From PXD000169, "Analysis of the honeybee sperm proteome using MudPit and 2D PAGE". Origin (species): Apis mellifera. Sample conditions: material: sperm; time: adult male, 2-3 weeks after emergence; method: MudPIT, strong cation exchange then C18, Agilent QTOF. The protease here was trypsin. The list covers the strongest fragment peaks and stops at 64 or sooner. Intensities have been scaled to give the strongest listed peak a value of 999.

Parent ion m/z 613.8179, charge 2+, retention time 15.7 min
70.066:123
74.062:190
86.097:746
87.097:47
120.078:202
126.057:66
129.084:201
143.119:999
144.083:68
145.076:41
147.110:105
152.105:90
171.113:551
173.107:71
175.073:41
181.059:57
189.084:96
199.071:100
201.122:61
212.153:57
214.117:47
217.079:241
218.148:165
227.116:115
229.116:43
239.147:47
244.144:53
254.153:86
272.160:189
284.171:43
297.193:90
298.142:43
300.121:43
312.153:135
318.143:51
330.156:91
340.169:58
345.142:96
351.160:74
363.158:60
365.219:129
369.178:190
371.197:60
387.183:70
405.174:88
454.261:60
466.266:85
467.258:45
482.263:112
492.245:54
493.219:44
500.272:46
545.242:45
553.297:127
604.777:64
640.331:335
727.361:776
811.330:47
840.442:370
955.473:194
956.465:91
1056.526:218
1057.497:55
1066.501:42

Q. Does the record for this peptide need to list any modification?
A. Modifications to report: none.

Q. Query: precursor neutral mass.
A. Multiplying (m/z − 1.00728) by 2 gives a neutral mass of 1225.621 Da.

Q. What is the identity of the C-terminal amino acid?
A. The residue is lysine (K).

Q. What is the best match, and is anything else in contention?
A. GLTDISSSTFAK
Confidence in the match: very strong, 99%

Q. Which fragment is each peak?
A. a2 at 143.119, y7 at 727.361, imm L/I at 86.097, b2 at 171.113, y8 at 840.442, y6 at 640.331, int. TD at 217.079, y10 at 1056.526, imm F at 120.078, y9 at 955.473, imm T at 74.062, b4-H2O at 369.178, b3 at 272.160, y2 at 218.148, y6-NH3^2+ at 312.153, y3 at 365.219, y5 at 553.297, b5-H2O at 482.263, y1 at 147.110, int. TD-H2O at 199.071, int. ST at 189.084, y9 iso1 at 956.465, b3-H2O at 254.153, y4 at 466.266, b4 at 387.183, y2-NH3 at 201.122, b5 at 500.272, int. DI at 229.116, int. SS at 175.073